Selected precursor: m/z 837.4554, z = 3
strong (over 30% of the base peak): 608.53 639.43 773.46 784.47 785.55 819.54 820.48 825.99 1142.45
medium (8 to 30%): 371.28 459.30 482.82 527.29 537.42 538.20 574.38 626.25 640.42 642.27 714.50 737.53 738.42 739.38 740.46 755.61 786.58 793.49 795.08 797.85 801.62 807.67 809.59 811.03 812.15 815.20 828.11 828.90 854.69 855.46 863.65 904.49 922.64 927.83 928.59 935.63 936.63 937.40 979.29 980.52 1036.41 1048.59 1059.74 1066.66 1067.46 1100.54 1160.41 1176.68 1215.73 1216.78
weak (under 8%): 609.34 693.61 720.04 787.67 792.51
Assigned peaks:
639.43	y5
922.64	y8 +PAD
1059.74	y9 +H
1215.73	y10 +R
608.53	y10^2+
714.50	y12^2+ +PD
807.67	y13^2+ +W
928.59	y15^2+ +NK
979.29	y16^2+ +T
1142.45	y19^2+ +VNL
936.63	b16^2+
537.42	b5-NH3
1066.66	b9-NH3
795.08	b13^2+ or y20^3+
640.42	y5 13C
1067.46	b9-NH3 13C
1216.78	y10 13C
First choice: QVVNLTNKWPDRHPADTHLLR (99%)
Modified residues: none
Intensity explained: 35%
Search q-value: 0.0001
Observed mass: 2509.344 Da
Order not shown by the fragments: Q1-V2, V3-L5, N7-K8, P10-D11, P14-D16, T17-R21

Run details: The material is from Cutibacterium granulosum DSM 20700. The digestion used trypsin. Fragmentation by CID; spectra measured on Orbitrap Fusion Lumos. Expect fragment mass errors of up to 0.5 m/z.